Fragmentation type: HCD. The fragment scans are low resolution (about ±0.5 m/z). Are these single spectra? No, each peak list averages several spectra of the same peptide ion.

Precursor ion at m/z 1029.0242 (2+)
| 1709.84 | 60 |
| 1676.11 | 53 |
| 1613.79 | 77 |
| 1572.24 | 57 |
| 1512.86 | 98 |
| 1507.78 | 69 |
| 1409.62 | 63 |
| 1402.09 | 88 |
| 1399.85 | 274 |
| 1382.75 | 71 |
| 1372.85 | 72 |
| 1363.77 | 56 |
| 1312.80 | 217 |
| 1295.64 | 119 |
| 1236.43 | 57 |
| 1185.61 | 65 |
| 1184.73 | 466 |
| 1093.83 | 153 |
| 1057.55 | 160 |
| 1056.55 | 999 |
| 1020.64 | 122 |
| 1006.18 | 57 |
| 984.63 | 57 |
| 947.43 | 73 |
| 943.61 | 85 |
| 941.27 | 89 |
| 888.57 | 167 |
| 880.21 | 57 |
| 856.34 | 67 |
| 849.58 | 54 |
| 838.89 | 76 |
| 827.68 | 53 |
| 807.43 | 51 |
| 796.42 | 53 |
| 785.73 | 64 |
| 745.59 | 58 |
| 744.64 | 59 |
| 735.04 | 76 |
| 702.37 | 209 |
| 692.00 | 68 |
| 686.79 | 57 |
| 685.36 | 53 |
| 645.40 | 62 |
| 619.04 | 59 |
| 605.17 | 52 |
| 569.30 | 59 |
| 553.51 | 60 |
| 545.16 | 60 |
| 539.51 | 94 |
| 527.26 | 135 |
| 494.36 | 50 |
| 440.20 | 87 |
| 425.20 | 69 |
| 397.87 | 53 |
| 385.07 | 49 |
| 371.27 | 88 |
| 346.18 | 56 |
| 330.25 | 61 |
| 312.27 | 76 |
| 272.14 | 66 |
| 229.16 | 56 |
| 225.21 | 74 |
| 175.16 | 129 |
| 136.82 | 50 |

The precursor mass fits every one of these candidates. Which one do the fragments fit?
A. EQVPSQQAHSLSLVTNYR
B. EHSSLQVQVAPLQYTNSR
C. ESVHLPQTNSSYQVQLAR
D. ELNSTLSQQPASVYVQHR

D (ELNSTLSQQPASVYVQHR).

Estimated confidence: confident, 99%
Peaks accounted for: y1 (175.16), b2-H2O (225.21), y2 (312.27), y3 (440.20), b5-H2O (527.26), y4 (539.51), b5 (545.16), y5-NH3 (685.36), y5 (702.37), y14^2+ (807.43), b8-NH3 (856.34), y7 (888.57), b9-NH3 (984.63), y9 (1056.55), y9 isotope (1057.55), y10 (1184.73), y10 isotope (1185.61), y11-NH3 (1295.64), y11 (1312.80), y12-NH3 (1382.75), y12 (1399.85), y13 (1512.86), y14 (1613.79)